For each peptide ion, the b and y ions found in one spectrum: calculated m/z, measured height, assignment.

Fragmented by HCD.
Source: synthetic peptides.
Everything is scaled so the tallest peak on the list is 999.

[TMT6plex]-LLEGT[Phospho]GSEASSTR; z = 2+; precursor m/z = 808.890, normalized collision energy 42
175.119,629 y1
276.167,110 y2
343.254,999 b1
450.231,80 y4
456.338,450 b2
521.268,440 y5
585.381,410 b3
642.402,150 b4
794.364,190 y8

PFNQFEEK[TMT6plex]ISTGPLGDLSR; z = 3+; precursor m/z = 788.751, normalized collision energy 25
175.119,130 y1
245.128,380 b2
359.171,280 b3
375.235,210 y3
379.214,40 y7^2
487.230,250 b4
547.283,110 y5
625.324,470 b8^2
634.298,140 b5
681.866,569 b9^2
725.382,250 b10^2
736.935,180 y12^2
757.420,500 y7
775.906,150 b11^2
801.457,230 y13^2
804.417,80 b12^2
814.442,519 y8
865.978,290 y14^2
915.489,370 y9
939.512,250 y15^2
1002.521,839 y10
1003.541,999 y16^2
1060.563,240 y17^2
1115.605,230 y11

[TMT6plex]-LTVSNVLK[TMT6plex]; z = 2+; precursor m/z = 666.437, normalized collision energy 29
343.254,909 b1
376.276,719 y1
444.302,490 b2
489.360,549 y2
543.370,490 b3
588.428,160 y3
630.402,220 b4
702.471,250 y4
744.445,280 b5
789.503,709 y5
843.514,460 b6
888.572,420 y6
956.598,490 b7
989.619,999 y7